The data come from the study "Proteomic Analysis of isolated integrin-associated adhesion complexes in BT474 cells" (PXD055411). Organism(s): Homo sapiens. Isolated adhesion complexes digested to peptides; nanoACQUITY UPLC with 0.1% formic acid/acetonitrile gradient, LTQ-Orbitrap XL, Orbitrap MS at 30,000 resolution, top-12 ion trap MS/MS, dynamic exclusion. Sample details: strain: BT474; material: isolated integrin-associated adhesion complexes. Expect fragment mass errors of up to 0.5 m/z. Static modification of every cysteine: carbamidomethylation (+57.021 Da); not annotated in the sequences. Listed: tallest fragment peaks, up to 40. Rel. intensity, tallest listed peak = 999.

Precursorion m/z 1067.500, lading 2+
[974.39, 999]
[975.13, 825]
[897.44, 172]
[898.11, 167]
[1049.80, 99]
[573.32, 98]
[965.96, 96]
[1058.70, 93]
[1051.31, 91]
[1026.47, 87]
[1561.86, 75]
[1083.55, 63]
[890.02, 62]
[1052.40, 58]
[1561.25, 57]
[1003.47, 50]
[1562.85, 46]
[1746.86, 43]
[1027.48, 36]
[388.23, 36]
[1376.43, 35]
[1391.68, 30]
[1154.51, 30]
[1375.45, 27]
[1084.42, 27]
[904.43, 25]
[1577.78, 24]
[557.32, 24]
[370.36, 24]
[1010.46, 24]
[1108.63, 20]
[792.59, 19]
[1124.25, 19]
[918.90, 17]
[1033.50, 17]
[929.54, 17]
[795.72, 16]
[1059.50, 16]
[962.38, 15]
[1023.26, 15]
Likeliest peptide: no reliable match